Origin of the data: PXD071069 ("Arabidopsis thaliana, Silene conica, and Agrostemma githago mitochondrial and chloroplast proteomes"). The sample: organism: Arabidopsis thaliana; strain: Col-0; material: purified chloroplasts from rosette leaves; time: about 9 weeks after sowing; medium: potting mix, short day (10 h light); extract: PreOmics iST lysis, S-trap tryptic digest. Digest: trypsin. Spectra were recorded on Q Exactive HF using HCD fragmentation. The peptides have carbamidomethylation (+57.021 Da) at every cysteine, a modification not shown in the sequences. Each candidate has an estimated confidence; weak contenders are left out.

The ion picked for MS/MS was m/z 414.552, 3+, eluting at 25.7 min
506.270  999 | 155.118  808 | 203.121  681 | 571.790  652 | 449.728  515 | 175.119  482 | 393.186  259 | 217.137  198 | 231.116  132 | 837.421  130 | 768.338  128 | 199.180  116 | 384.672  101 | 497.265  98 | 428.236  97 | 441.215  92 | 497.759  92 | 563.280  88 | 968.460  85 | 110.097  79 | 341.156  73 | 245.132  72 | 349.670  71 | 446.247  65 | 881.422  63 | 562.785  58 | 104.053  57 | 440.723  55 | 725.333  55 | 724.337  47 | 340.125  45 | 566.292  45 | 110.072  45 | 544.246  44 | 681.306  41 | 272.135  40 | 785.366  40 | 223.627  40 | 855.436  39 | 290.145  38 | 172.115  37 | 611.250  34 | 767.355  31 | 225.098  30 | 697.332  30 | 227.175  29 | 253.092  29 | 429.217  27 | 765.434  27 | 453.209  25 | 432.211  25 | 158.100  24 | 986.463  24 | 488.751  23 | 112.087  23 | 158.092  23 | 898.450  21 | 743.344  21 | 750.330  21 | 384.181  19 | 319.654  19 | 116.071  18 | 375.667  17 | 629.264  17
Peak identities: 175.12 is y1 +R; 290.15 is y2 +D; 446.25 is y3 +R; 223.63 is y3++; 349.67 is y5++ +HD; 785.37 is y6 +S; 393.19 is y6++; 898.45 is y7 +L; 449.73 is y7++; 506.27 is y8++ +I; 571.79 is y9++ +M; 231.12 is b2 +VM; 158.09 is y1-NH3; 272.14 is y2-H2O; 428.24 is y3-H2O; 429.22 is y3-NH3; 544.25 is y4-NH3; 681.31 is y5-NH3; 341.16 is y5-NH3++; 767.36 is y6-H2O; 768.34 is y6-NH3; 384.18 is y6-H2O++; 384.67 is y6-NH3++; 881.42 is y7-NH3; 440.72 is y7-H2O++; 441.22 is y7-NH3++; 497.27 is y8-H2O++; 497.76 is y8-NH3++; 562.79 is y9-H2O++; 563.28 is y9-NH3++; 203.12 is a2; 199.18 is internal IL-CO; 217.14 is internal MI-CO; 225.10 is internal SH; 227.18 is internal IL; 245.13 is internal MI; 253.09 is internal HD; 340.13 is internal SHD; 453.21 is internal LSHD; 104.05 is Imm-M; 110.07 is Imm-H; 112.09 is Imm-R-NH3
Proposed peptides:
1. VMILSHDRDR | secure, 99%
PTMs: none
Formula: C51H88N18O16S
Explained intensity: 78%
Backbone bonds with an ion: 8 of 9
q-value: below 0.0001
Measured neutral mass: 1240.634 Da